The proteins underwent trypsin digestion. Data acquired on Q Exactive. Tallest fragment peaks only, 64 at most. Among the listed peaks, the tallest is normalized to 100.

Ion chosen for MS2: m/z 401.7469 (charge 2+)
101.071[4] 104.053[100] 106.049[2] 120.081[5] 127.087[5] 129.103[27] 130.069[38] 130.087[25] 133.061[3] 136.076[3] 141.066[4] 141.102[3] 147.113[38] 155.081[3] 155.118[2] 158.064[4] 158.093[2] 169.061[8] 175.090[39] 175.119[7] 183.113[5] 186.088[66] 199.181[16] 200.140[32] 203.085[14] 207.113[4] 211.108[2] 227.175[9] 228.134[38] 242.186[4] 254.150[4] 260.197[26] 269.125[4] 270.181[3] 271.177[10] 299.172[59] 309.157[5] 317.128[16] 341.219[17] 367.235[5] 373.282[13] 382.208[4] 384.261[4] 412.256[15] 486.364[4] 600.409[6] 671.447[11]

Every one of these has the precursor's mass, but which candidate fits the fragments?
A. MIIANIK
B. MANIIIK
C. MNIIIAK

Answer: B, MANIIIK. Ion types: b and y; matched: 3 for A, 8 for B and 2 for C.

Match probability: 0.99
Fragment annotation: 104.053 = imm M, 186.088 = AN internal, 299.172 = ANI internal, 175.090 = a2, 147.113 = y1, 228.134 = NI internal, 200.140 = NI-CO internal, 129.103 = y1-H2O, 260.197 = y2, 130.087 = y1-NH3, 341.219 = NII internal, 317.128 = b3, 199.181 = II-CO internal, 412.256 = ANII internal, 203.085 = b2, 373.282 = y3, 671.447 = y6, 227.175 = II internal, 600.409 = y5, 242.186 = y2-H2O, 486.364 = y4, 158.093 = AN-CO internal